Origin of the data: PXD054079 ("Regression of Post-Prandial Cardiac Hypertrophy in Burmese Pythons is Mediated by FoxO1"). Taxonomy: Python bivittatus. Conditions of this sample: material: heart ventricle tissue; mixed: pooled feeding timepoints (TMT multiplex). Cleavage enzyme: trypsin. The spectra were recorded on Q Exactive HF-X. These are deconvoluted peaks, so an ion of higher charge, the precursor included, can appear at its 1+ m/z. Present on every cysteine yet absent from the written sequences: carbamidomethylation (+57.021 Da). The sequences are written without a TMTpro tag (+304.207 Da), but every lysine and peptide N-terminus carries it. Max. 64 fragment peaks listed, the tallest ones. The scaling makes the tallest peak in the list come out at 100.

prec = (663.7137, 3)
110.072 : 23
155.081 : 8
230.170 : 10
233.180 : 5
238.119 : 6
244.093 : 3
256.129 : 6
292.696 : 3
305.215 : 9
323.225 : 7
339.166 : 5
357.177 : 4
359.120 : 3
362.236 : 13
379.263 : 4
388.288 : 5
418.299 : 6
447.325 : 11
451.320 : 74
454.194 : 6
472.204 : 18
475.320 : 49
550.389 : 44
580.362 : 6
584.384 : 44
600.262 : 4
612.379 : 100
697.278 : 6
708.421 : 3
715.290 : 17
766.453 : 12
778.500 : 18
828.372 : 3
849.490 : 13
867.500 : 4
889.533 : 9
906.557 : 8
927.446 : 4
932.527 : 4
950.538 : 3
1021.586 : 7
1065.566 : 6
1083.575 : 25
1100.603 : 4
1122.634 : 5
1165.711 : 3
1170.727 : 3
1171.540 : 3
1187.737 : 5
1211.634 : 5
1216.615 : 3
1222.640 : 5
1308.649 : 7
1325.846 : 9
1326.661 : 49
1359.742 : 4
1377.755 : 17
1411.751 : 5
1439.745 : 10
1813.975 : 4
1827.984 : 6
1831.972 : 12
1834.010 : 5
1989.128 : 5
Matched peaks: {"451.320": "y1", "550.389": "y2", "778.500": "y4", "906.557": "y5", "1021.586": "y6", "1122.634": "y7", "1377.755": "y10", "362.236": "b1", "475.320": "b2", "612.379": "b3", "766.453": "b5", "867.500": "b6", "1083.575": "b8", "1211.634": "b9", "1326.661": "b10", "1439.745": "b11", "889.533": "y5-NH3", "1359.742": "y10-H2O", "849.490": "b6-H2O", "950.538": "b7-H2O", "1065.566": "b8-H2O", "1308.649": "b10-H2O", "447.325": "a2", "584.384": "a3", "1411.751": "a11", "1989.128": "prec", "155.081": "int PG", "238.119": "int PGT-H2O", "244.093": "int DQ", "256.129": "int PGT", "357.177": "int QDL", "359.120": "int DQD", "472.204": "int DQDL", "600.262": "int PGTTDQ", "110.072": "immonium H", "305.215": "tag ion"}
Possible sequences: {"GLHPGTTDQDLVK": "almost certain, 99%"}
Mods: only the fixed ones | Calculated monoisotopic mass: 1988.1188 Da | Precursor mass error: +0.2 ppm | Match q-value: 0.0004 | From protein: RNA-binding motif, single-stranded-interacting protein 2 isoform X1 (RBMS2, A0A9F2NCG6) | Protein's organism: Python bivittatus